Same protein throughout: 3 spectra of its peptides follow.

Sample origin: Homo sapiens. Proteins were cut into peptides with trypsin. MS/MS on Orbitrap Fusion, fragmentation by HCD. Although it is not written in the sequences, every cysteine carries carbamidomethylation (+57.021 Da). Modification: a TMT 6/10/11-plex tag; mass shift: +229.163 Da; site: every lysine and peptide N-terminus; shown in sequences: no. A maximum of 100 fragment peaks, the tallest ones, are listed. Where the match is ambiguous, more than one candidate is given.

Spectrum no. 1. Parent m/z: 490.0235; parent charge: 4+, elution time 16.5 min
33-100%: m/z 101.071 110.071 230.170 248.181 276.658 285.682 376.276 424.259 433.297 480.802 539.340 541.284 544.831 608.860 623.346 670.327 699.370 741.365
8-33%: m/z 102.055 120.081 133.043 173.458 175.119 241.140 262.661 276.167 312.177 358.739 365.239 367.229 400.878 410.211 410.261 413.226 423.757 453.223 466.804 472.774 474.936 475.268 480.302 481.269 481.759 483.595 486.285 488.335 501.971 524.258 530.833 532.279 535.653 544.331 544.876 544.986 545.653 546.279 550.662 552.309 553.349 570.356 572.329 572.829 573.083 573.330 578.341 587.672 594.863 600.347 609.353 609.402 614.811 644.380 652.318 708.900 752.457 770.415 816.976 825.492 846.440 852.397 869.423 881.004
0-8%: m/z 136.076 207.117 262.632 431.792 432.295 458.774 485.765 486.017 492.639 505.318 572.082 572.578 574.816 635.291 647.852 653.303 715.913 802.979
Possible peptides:
* KEMIQQAEQHTR | confident, 99%
Explained peaks:
  101.071 immonium Q
  102.055 immonium E
  110.071 immonium H
  175.119 y1
  207.117 y3(2+)
  230.170 cleaved tag
  262.632 y4-17(2+)
  276.167 y2
  358.739 b2(2+)
  413.226 y3
  424.259 b3(2+)
  480.802 b4(2+)
  485.765 parent-17(4+)
  486.017 parent-17(4+) 13C
  524.258 y4-17
  541.284 y4
  544.831 b5(2+)
  600.347 b6-17(2+)
  608.860 b6(2+)
  644.380 b7(2+)
  652.318 y5-18
  653.303 y5-17
  670.327 y5
  708.900 b8(2+)
  741.365 y6
  852.397 y7-17
  869.423 y7
Apparently also in the isolation window: HNAAFCYK (3+, m/z 490.26): y1 376.276, b2 481.269, y2 539.340, b3 552.309, b4 623.346, y3 699.370, b5 770.415, y4 846.440

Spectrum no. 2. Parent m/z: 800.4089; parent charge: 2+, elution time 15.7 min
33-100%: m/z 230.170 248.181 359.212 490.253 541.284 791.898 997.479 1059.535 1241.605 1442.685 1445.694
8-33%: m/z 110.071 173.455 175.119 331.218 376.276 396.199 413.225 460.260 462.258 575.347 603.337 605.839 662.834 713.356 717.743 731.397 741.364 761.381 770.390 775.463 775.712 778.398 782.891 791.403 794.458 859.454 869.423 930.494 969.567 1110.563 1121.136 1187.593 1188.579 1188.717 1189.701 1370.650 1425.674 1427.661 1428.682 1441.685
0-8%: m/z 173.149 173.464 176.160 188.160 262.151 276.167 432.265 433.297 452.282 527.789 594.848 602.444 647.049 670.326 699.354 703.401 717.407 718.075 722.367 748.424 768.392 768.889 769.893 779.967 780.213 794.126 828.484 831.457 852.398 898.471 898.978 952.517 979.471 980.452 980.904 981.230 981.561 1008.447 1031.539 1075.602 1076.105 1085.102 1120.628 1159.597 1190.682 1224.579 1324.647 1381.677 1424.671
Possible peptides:
* EMIQQAEQHTR | confident, 99%
Explained peaks:
  110.071 immonium H
  175.119 y1
  230.170 cleaved tag
  276.167 y2
  331.218 a1
  359.212 b1
  396.199 y3-17
  413.225 y3
  462.258 a2
  490.253 b2
  541.284 y4
  575.347 a3
  603.337 b3
  662.834 b9(2+)
  670.326 y5
  703.401 a4
  713.356 b10(2+)
  731.397 b4
  741.364 y6
  791.403 parent-18(2+)
  791.898 parent-17(2+)
  831.457 a5
  852.398 y7-17
  859.454 b5
  869.423 y7
  930.494 b6
  979.471 y8-18
  980.452 y8-17
  997.479 y8
  1031.539 a7
  1059.535 b7
  1110.563 y9
  1159.597 a8
  1187.593 b8
  1224.579 y10-17
  1241.605 y10
  1324.647 b9

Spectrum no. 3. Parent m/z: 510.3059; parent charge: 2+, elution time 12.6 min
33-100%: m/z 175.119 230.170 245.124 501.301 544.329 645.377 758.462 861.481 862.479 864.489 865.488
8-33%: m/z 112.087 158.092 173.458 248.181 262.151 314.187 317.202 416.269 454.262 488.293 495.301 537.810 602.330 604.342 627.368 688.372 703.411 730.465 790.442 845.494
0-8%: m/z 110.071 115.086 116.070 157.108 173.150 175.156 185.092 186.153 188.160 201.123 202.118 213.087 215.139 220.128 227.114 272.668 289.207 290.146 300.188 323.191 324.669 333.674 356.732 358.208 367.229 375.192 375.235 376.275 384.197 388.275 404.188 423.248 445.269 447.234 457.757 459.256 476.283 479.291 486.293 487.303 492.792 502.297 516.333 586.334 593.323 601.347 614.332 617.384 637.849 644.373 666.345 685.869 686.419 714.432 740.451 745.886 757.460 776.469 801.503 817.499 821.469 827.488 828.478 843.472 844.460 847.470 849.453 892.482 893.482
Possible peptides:
* SVQTISR | confident, 99%
Explained peaks:
  112.087 immonium R-17
  157.108 y1-18
  158.092 y1-17
  175.119 y1
  201.123 internal IS
  215.139 internal TI
  230.170 cleaved tag
  245.124 y2-17
  262.151 y2
  289.207 a1
  317.202 b1
  358.208 y3-17
  375.235 y3
  388.275 a2
  416.269 b2
  459.256 y4-17
  476.283 y4
  501.301 parent-18(2+)
  516.333 a3
  544.329 b3
  586.334 y5-18
  604.342 y5
  617.384 a4
  627.368 b4-18
  645.377 b4
  703.411 y6
  730.465 a5
  740.451 b5-18
  758.462 b5
  817.499 a6
  827.488 b6-18
  845.494 b6

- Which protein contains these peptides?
  Coiled-coil domain-containing protein 27 (CCDC27, Q2M243).

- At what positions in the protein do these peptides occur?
  SVQTISR (95-101), KEMIQQAEQHTR (561-572), EMIQQAEQHTR (562-572).

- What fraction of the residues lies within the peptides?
  3% of the protein: 19 of 656 residues.